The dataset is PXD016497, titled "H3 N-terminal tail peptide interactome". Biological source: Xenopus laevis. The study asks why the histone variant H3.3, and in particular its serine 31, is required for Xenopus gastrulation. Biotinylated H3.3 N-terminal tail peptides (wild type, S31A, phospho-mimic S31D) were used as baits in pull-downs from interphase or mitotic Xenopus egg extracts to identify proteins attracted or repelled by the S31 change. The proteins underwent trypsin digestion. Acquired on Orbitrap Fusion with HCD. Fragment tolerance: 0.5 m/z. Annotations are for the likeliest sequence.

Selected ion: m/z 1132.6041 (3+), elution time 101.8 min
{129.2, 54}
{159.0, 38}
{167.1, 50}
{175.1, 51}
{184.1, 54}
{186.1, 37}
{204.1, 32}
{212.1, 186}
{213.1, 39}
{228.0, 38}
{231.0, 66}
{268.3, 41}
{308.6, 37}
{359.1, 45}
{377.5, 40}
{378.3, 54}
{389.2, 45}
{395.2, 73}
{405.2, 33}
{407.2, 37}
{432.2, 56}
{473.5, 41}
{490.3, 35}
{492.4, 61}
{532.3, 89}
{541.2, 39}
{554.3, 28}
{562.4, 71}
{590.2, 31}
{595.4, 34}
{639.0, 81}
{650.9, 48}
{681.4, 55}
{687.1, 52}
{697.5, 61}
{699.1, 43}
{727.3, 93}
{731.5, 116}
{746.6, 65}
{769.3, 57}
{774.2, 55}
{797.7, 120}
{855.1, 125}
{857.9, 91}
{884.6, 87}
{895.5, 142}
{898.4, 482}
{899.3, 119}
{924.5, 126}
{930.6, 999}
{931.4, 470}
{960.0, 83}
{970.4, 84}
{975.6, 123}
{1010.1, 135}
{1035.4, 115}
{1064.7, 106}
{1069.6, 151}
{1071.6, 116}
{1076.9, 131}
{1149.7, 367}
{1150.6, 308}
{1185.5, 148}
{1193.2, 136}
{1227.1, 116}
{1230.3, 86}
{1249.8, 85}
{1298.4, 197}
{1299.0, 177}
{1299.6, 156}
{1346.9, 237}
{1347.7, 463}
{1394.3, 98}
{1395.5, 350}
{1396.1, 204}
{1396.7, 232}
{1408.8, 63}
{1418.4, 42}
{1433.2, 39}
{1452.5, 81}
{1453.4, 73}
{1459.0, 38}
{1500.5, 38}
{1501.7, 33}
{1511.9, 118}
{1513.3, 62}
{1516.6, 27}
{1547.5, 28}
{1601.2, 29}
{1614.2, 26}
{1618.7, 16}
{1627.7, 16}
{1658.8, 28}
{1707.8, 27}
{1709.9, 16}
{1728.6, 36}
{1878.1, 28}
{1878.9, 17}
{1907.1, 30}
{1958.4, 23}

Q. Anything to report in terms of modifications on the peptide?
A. Nope.

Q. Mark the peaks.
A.
930.6 y26(3+) or y17-18(2+)
898.4 b8
1149.7 y21(2+)
1395.5 y26(2+)
1346.9 y25(2+)
1298.4 y24(2+)
1299.6 y11
1193.2 y22(2+)
899.3 b8 13C
532.3 y4
1249.8 y23(2+)
1452.5 y27(2+)
175.1 y1
590.2 b5-17
1878.1 y17
1707.8 y15
1878.9 y17 13C

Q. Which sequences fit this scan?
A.
- FTFPNPPPLSPPILGLHGVDFGYSGQKPLFR (99%)